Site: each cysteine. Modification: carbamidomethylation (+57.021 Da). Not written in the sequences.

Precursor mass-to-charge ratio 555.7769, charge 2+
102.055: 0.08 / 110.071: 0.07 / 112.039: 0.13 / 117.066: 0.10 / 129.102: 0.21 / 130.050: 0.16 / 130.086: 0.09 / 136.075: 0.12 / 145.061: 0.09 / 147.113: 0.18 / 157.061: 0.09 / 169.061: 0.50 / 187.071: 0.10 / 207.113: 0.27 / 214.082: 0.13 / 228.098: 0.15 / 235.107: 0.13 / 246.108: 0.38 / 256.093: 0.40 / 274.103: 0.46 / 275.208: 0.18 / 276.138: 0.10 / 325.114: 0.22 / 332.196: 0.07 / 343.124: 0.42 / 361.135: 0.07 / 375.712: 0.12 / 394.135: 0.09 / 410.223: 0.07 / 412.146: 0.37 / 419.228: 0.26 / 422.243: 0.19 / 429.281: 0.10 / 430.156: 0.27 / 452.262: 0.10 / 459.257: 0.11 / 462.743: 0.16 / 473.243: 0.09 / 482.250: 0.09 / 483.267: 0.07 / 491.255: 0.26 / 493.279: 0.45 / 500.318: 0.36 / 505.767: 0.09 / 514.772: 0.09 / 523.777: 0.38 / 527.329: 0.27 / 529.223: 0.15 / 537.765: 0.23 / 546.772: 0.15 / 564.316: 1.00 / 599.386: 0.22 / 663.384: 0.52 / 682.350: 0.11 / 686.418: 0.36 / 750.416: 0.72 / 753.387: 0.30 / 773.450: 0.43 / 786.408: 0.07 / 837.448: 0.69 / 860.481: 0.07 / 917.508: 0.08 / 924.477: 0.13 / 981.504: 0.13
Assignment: (ac)-SGSSSVAAM(ox)KK
Certainty: 0.99
Molecular formula: C44H79N13O18S
Theoretical neutral mass: 1109.5387 Da
Bond coverage: 10 of 10
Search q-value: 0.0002
From protein: Guanine nucleotide-binding protein G(I)/G(S)/G(O) subunit gamma-5 (GNG5, P63218)
Observed mass: 1109.539 Da
Residues whose order the peaks leave open: none
Interpreted peaks:
- 102.055: a1+
- 117.066: internal GS-CO
- 129.102: y1-H2O+
- 130.050: b1+
- 130.086: y1-NH3+
- 145.061: internal GS
- 147.113: y1+
- 169.061: b2-H2O+
- 187.071: b2+
- 246.108: a3+
- 256.093: b3-H2O+
- 274.103: b3+
- 275.208: y2+
- 276.138: internal M(ox)K
- 332.196: y6++
- 343.124: b4-H2O+
- 361.135: b4+
- 375.712: y7++
- 410.223: y8-H2O++
- 419.228: y8++
- 422.243: y3+
- 429.281: y4-CH4SO+
- 430.156: b5-H2O+
- 459.257: y10-CH4SO++
- 462.743: y9++
- 482.250: y10-H2O++
- 491.255: y10++
- 493.279: y4+
- 500.318: y5-CH4SO+
- 523.777: parent-CH4SO++
- 529.223: b6-H2O+
- 546.772: parent-H2O++
- 564.316: y5+
- 599.386: y6-CH4SO+
- 663.384: y6+
- 686.418: y7-CH4SO+
- 750.416: y7+
- 773.450: y8-CH4SO+
- 837.448: y8+
- 860.481: y9-CH4SO+
- 917.508: y10-CH4SO+
- 924.477: y9+
- 981.504: y10+

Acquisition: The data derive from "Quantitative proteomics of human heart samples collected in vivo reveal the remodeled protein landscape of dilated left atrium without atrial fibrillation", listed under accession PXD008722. Source organism: Homo sapiens. Conditions of this sample: material: right atrium biopsy; clinical group: mitral valve regurgitation; fraction: 6. Proteins were digested with trypsin. Fragment spectra were generated by HCD and measured on Q Exactive.